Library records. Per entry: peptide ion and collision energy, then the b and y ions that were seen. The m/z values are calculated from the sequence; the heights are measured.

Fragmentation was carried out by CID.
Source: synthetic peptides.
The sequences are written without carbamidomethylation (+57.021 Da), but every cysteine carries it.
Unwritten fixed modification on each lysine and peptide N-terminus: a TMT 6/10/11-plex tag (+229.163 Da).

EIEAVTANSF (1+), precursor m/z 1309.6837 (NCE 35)
1144.6047 (4799) (b9);
1057.5728 (5898) (b8);
943.5298 (3899) (b7);
872.4927 (4899) (b6);
771.4450 (9999) (b5);
672.3766 (6201) (b4);
601.3395 (4699) (b3);
472.2969 (1200) (b2)

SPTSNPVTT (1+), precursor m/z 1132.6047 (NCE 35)
1013.5465 (8598) (b8);
912.4988 (6401) (b7);
816.4098 (3300) (y8);
813.4304 (1600) (b6);
716.3776 (9999) (b5);
602.3347 (1300) (b4);
515.3027 (600) (b3);
417.2344 (200) (y4);
317.2022 (100) (b1)

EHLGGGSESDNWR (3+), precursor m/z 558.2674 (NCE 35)
1177.5232 (100) (y11);
1064.4392 (2600) (y10);
1007.4177 (1600) (y9);
950.3962 (1000) (y8);
893.3748 (1200) (y7);
867.4522 (200) (b7);
806.3428 (1999) (y6);
780.4202 (500) (b6);
749.8416 (2900) (b12 2+);
723.3987 (500) (b5);
677.3002 (5297) (y5);
666.3773 (700) (b4);
656.8020 (900) (b11 2+);
609.3558 (1899) (b3);
599.7805 (3300) (b10 2+);
590.2681 (1999) (y4);
542.2670 (2400) (b9 2+);
532.7232 (800) (y10 2+);
498.7510 (4699) (b8 2+);
496.2717 (9999) (b2);
475.2412 (2800) (y3);
447.1910 (200) (y7 2+);
434.2297 (2099) (b7 2+);
390.7137 (2500) (b6 2+);
362.2030 (2199) (b5 2+);
361.1983 (600) (y2);
359.2128 (900) (b1);
339.1537 (100) (y5 2+);
333.6923 (3100) (b4 2+);
305.1815 (1300) (b3 2+);
248.6395 (1300) (b2 2+);
175.1190 (600) (y1)

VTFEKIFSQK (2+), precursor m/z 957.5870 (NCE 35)
1585.9354 (5097) (y9);
1538.8983 (2800) (b9);
1484.8877 (2700) (y8);
1410.8397 (2099) (b8);
1337.8193 (2700) (y7);
1323.8077 (4899) (b7);
1208.7767 (4799) (y6);
1176.7393 (6401) (b6);
1063.6552 (6699) (b5);
851.5188 (4799) (y5);
793.4713 (9999) (y9 2+);
769.9528 (2400) (b9 2+);
742.9475 (2199) (y8 2+);
738.4348 (8500) (y4);
706.3973 (5600) (b4);
669.4133 (1000) (y7 2+);
662.4075 (1100) (b7 2+);
604.8920 (5297) (y6 2+);
591.3663 (6401) (y3);
588.8733 (1000) (b6 2+);
577.3547 (1100) (b3);
532.3312 (500) (b5 2+);
504.3343 (1999) (y2);
430.2863 (1200) (b2);
376.2757 (3899) (y1);
329.2386 (2099) (b1)

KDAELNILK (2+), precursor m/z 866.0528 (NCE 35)
1355.8298 (3701) (b8);
1242.7458 (3000) (b7);
1144.6775 (2800) (y8);
1129.6617 (3200) (b6);
1029.6505 (7699) (y7);
1015.6188 (1700) (b5);
958.6135 (900) (y6);
902.5347 (3200) (b4);
829.5709 (3401) (y5);
773.4922 (1100) (b3);
716.4868 (1899) (y4);
702.4550 (9999) (b2);
678.4186 (1300) (b8 2+);
621.8765 (1400) (b7 2+);
602.4438 (1300) (y3);
587.4281 (2099) (b1);
565.3345 (3601) (b6 2+);
508.3130 (200) (b5 2+);
489.3598 (2600) (y2);
451.7710 (300) (b4 2+);
376.2757 (4199) (y1);
358.7470 (100) (y4 2+)